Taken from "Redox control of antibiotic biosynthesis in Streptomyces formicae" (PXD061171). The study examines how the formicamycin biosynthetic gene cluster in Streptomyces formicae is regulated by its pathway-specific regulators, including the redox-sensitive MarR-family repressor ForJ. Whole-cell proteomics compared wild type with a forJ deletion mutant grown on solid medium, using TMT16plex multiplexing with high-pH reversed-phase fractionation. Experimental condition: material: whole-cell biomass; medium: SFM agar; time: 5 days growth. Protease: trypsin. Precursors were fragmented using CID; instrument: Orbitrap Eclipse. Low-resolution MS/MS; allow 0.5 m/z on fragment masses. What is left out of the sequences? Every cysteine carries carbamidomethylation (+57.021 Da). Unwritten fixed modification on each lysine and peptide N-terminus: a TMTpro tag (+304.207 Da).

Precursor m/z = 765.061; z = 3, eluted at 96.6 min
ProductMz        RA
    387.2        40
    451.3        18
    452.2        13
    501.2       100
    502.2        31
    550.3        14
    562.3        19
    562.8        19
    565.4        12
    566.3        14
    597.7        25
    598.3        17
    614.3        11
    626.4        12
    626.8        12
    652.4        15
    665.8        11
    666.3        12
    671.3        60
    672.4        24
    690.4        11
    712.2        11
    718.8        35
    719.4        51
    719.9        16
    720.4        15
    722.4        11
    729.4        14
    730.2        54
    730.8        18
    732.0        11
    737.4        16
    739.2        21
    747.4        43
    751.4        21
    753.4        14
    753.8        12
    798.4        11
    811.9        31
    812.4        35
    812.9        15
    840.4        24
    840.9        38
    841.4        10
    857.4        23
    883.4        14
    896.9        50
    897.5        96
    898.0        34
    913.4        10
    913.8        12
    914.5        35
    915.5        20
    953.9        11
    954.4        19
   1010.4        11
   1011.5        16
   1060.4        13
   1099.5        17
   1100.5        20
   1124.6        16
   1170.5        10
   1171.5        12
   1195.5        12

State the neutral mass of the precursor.
Subtract 1.00728 from the m/z and multiply the result by 3: 2292.161 Da.

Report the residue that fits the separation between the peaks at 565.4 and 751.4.
The difference is 186.0, which corresponds to tryptophan (W), residue mass 186.1.

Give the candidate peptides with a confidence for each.
- FLWSGDIAGQGWGINPDR (0.99)

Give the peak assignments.
y3 at 387.2, y4 at 501.2, y4 iso1 at 502.2, y10(2+) at 550.3, b2 at 565.4, y5 at 614.3, b9(2+) at 626.4, y6 at 671.3, y6 iso1 at 672.4, b10(2+) at 690.4, b11(2+) at 719.4, b3 at 751.4, b12(2+) at 811.9, b13(2+) or y7-NH3 at 840.4, y7 at 857.4, b14(2+) at 896.9, y8 at 914.5, y8 iso1 at 915.5, b15(2+) at 953.9, y10 at 1099.5, y11 at 1170.5